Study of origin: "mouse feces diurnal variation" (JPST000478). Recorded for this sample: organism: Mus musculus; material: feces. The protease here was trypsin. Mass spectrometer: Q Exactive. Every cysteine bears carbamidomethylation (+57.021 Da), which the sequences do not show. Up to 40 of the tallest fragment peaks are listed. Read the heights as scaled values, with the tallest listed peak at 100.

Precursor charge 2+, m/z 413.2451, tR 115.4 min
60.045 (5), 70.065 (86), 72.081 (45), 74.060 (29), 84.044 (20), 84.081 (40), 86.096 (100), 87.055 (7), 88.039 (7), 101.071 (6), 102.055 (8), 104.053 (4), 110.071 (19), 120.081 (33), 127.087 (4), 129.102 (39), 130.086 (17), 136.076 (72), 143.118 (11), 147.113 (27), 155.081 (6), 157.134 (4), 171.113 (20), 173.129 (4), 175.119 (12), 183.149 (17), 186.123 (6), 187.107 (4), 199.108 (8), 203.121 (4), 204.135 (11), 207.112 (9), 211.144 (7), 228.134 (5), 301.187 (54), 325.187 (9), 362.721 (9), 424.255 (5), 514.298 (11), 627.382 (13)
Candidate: TPLNVPGK - 99%
Theoretical neutral mass: 824.4756 Da; Explained intensity: 73%; Backbone bonds with an ion: 6 of 7; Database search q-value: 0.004; Order taken from the database: N4-V5
Ion assignments: 86.096 imm. L/I; 70.065 imm. P; 301.187 y3; 72.081 imm. V; 84.081 imm. K-NH3; 129.102 y1-H2O; 74.060 a1; 147.113 y1; 171.113 a2; 130.086 y1-NH3; 183.149 PL-CO internal; 627.382 y6; 204.135 y2; 514.298 y5; 362.721 y7(2+); 325.187 PLN internal; 199.108 b2; 211.144 PL internal; 87.055 imm. N; 186.123 y2-H2O; 155.081 PG internal; 424.255 PLNV internal; 228.134 LN internal; 127.087 PG-CO internal; 187.107 y2-NH3